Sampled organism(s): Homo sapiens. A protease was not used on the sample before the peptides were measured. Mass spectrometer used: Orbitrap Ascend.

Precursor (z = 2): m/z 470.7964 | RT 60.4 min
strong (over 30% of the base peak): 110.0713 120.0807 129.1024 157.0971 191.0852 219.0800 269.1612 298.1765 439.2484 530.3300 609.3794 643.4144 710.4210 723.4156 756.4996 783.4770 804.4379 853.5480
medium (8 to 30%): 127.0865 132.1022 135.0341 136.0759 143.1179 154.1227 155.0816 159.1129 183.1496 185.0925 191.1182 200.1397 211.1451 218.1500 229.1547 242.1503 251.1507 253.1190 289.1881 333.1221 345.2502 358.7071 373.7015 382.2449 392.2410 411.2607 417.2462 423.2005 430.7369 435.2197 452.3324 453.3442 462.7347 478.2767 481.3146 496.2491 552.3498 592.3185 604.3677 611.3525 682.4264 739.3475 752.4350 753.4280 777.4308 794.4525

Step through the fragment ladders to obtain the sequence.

Precursor record: m/z 470.7964 | charge 2+ | neutral mass 939.578 Da.

Stepping through the y ions from the C-terminus, beginning from water plus a proton (19.018):
y1 132.1022: +113.0844 = L/I
y? 643.4144: +511.3122 = a stretch of undetermined residues
y? 756.4996: +113.0852 = L/I
y? 853.5480: +97.0484 = P
Step from the final y ion to the whole peptide (MH+): 87.04 = S

b-ion ladder, read starting at the N-terminus, from a single proton (1.007):
b2 185.0925: +184.0852 = a gap that could be P + S
b3 298.1765: +113.0840 = L/I
b? 611.3525: +313.1760 = a stretch of undetermined residues
b? 710.4210: +99.0685 = V
Between the last b ion and the whole peptide (MH+ - H2O): 212.15 = a gap that could be L/I + V

b 710.4210 plus y 132.1022 differs from the neutral mass plus two protons by 99.07 = V

So far the sequence reads SPL{313.1760}VVL, with masses in place of the unread parts. L = Leu or Ile.

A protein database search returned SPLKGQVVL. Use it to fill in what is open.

KGQ weighs 313.175, for the gap of 313.1760.
The whole peptide comes to 939.575 Da, against 939.578 measured.

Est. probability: 99%
Ions assigned:
- y1, 132.1022
- a2, 157.0971
- b2, 185.0925
- b5(2+), 242.1503
- b3, 298.1765
- b6, 611.3525
- y6, 643.4144
- a7, 682.4264
- b7, 710.4210
- y7, 756.4996
- y8, 853.5480